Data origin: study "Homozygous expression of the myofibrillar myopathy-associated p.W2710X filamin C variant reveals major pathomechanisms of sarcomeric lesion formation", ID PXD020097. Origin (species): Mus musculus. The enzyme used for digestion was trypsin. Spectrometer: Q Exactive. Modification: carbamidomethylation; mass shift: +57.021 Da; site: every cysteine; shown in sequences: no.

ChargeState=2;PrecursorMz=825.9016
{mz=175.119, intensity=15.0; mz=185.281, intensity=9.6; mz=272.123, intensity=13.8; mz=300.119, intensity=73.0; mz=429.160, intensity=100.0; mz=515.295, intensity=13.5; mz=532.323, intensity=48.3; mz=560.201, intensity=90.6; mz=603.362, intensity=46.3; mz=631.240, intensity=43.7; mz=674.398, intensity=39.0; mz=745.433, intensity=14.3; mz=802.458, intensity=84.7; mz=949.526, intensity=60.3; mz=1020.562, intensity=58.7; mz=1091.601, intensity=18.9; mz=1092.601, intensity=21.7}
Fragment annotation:
| m/z | ion |
|---|---|
| 175.12 | y1 |
| 272.12 | a3 |
| 300.12 | b3 |
| 429.16 | b4 |
| 515.30 | y4-NH3 |
| 532.32 | y4 |
| 560.20 | b5 |
| 603.36 | y5 |
| 631.24 | b6 |
| 674.40 | y6 |
| 745.43 | y7 |
| 802.46 | y8 |
| 949.53 | y9 |
| 1020.56 | y10 |
| 1091.60 | y11 |
| 1092.60 | y11 13C |
Candidate sequences: {"[+42.0106]-ADAEMAAFGAAAPFLR": 0.99}
Mods: acetylation on the N-terminus; Molecular formula: C74H111N19O22S; Calculated mass: 1649.7872 Da; Taxon: Mus musculus; Observed mass: 1649.789 Da; Residues whose order the peaks leave open: A1-A3, P13-L15